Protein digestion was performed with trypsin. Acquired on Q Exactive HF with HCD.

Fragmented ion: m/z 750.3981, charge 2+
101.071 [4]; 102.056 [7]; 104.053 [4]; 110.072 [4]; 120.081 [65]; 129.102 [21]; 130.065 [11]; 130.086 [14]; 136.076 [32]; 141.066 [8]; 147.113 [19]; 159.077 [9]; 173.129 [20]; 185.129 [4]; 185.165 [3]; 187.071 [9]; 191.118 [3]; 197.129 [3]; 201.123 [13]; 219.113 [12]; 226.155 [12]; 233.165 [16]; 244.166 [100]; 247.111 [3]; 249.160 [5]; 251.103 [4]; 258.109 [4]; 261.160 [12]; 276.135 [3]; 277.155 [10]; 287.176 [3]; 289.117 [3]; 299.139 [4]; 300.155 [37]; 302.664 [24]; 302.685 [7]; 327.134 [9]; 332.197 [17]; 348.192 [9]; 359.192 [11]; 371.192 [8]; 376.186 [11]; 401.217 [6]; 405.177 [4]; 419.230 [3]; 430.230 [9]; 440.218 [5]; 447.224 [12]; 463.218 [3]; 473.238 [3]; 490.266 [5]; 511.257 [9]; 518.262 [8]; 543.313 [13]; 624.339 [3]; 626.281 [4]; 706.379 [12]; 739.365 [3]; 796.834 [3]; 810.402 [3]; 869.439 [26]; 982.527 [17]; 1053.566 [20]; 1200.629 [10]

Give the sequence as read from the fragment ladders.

The 2+ precursor at m/z 750.3981 corresponds to a neutral mass of 1498.782 Da.

y series, read from the C-terminus, beginning at water plus a proton (19.018):
y1 147.113: +128.095 = K
y2 244.166: +97.053 = P
y3 359.192: +115.026 = D
y4 430.230: +71.038 = A
y5 543.313: +113.083 = L/I
y6 706.379: +163.066 = Y
y7 869.439: +163.060 = Y
y8 982.527: +113.088 = L/I
y9 1053.566: +71.039 = A
y10 1200.629: +147.063 = F
Between the last y ion and the whole peptide (MH+): 299.16 = a gap consistent with L/I + W

Reading the b ions from the N-terminus, with a proton (1.007) as the start:
b ion 187.071: +186.064 = a gap consistent with W, or A + D, or E + G
b ion 300.155: +113.084 = L/I
b ion 447.224: +147.069 = F
b ion 518.262: +71.038 = A

Result: [gap 186.064]LFALYYLADPK, incomplete where a mass is shown. Mass does not tell L from I, so L stands for either.

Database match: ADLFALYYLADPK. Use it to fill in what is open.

Gap 186.064 -> AD (186.064)
Peptide mass: 1498.771 Da (calculated).

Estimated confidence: 0.99
Fragment ions: y2 = 244.166, Imm-F = 120.081, b3 = 300.155, Imm-Y = 136.076, y7 = 869.439, y1-H2O = 129.102, y9 = 1053.566, y1 = 147.113, internal LFA = 332.197, y8 = 982.527, internal LF-CO = 233.165, y1-NH3 = 130.086, y5 = 543.313, y2-H2O = 226.155, internal LF = 261.160, y6 = 706.379, b4 = 447.224, internal FA = 219.113, internal DLF = 376.186, y3 = 359.192, y10 = 1200.629, internal LY = 277.155, internal YY = 327.134, b2 = 187.071, a2 = 159.077, internal ALY = 348.192, internal ALYY = 511.257, y4 = 430.230, b5 = 518.262, internal LYY = 440.218, a5 = 490.266, internal LY-CO = 249.160, internal YY-CO = 299.139, internal AL = 185.129, internal FA-CO = 191.118, internal YLAD = 463.218, a4 = 419.230